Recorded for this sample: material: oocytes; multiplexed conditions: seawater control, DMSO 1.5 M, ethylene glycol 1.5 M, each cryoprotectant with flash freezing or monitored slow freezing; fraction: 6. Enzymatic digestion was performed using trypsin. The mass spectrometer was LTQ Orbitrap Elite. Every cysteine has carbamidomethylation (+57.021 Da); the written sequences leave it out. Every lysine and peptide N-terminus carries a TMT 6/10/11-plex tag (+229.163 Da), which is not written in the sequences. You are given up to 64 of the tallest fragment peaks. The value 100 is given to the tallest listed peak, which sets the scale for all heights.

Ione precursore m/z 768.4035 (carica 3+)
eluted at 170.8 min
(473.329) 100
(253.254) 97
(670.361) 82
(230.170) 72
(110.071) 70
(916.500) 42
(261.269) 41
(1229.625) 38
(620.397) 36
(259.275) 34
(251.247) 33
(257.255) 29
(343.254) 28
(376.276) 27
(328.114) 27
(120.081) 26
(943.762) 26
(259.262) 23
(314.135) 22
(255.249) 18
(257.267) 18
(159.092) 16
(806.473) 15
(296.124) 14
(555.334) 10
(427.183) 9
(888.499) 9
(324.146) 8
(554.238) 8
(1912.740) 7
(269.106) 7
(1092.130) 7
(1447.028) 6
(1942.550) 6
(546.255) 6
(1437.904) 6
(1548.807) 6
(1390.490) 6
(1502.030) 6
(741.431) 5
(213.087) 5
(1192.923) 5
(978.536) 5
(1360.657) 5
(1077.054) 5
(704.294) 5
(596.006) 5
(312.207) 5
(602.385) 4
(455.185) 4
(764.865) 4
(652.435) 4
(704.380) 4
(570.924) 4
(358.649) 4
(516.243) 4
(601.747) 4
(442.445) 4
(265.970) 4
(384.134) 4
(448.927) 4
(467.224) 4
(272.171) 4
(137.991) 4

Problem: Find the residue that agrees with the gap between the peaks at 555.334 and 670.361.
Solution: The step is 115.027; aspartate (D) has residue mass 115.027 and matches it.

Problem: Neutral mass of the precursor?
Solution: A neutral mass of 2302.189 Da follows from (m/z − 1.00728) × 3.

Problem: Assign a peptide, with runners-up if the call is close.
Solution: LPDDVFPTDMHWFPK
Estimated confidence: 0.99
Other possibilities: none close

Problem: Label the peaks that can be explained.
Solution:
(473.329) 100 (y2)
(253.254) 97 (?)
(670.361) 82 (b4)
(230.170) 72 (whole tag)
(110.071) 70 (imm(H))
(916.500) 42 (b6)
(261.269) 41 (?)
(1229.625) 38 (b9)
(620.397) 36 (y3)
(259.275) 34 (?)
(251.247) 33 (?)
(257.255) 29 (?)
(343.254) 28 (b1)
(376.276) 27 (y1)
(328.114) 27 (int PDD)
(120.081) 26 (imm(F))
(943.762) 26 (?)
(259.262) 23 (?)
(314.135) 22 (int PTD)
(255.249) 18 (?)
(257.267) 18 (?)
(159.092) 16 (imm(W))
(806.473) 15 (y4)
(296.124) 14 (int PTD-H2O)
(555.334) 10 (b3)
(427.183) 9 (int PDDV)
(888.499) 9 (a6)
(324.146) 8 (int HW)
(554.238) 8 (?)
(1912.740) 7 (?)
(269.106) 7 (int MH)
(1092.130) 7 (?)
(1447.028) 6 (?)
(1942.550) 6 (?)
(546.255) 6 (?)
(1437.904) 6 (?)
(1548.807) 6 (?)
(1390.490) 6 (?)
(1502.030) 6 (?)
(741.431) 5 (?)
(213.087) 5 (int PD)
(1192.923) 5 (?)
(978.536) 5 (?)
(1360.657) 5 (b10)
(1077.054) 5 (?)
(704.294) 5 (?)
(596.006) 5 (?)
(312.207) 5 (?)
(602.385) 4 (y3-H2O)
(455.185) 4 (int MHW)
(764.865) 4 (?)
(652.435) 4 (?)
(704.380) 4 (?)
(570.924) 4 (?)
(358.649) 4 (?)
(516.243) 4 (?)
(601.747) 4 (?)
(442.445) 4 (?)
(265.970) 4 (?)
(384.134) 4 (int DMH)
(448.927) 4 (?)
(467.224) 4 (?)
(272.171) 4 (?)
(137.991) 4 (?)

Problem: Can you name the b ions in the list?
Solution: b1, b3, b4, b6, b9 and b10.

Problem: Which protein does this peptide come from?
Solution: Intraflagellar transport protein 80 (MGAL_10B001823, A0A8B6H8D9), residues 114 to 128; number of other genes with the same peptide: 1.

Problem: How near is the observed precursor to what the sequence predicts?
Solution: The theoretical value, m/z 768.4027, yields a relative error of +1.1 ppm.

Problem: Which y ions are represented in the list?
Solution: y1, y2, y3 and y4.